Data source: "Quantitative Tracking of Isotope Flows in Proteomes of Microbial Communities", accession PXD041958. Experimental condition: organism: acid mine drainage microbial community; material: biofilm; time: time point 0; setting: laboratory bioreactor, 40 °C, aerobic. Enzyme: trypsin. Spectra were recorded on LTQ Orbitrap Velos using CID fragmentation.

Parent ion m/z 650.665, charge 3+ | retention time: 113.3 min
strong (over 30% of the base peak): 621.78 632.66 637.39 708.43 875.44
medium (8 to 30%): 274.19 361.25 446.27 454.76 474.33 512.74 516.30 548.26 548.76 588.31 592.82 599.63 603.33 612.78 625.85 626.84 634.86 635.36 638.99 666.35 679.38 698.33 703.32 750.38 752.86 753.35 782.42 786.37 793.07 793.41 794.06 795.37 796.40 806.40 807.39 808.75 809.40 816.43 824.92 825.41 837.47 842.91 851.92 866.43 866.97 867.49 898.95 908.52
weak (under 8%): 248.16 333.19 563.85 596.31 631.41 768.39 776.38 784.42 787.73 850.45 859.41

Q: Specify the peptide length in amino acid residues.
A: The peptide has 17 residues.

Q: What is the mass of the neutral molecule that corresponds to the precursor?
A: 1948.973 Da, where the mass equals 3 times (m/z − 1.00728).

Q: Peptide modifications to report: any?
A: No reportable modification.

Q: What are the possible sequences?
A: SITPHTEFEAEAYILTK
Confidence: 99%

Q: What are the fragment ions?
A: {"248.16": "y2", "361.25": "y3", "474.33": "y4", "637.39": "y5", "708.43": "y6", "837.47": "y7", "908.52": "y8", "454.76": "y8 2+", "592.82": "y10 2+", "776.38": "y13 2+", "824.92": "y14 2+", "875.44": "y15 2+", "621.78": "b11 2+", "795.37": "b14 2+", "851.92": "b15 2+", "866.43": "y15-H2O 2+", "512.74": "b9-H2O 2+", "548.26": "b10-H2O 2+", "612.78": "b11-H2O 2+", "786.37": "b14-H2O 2+", "842.91": "b15-H2O 2+", "548.76": "b10-H2O 2+ isotope", "825.41": "y14 2+ isotope"}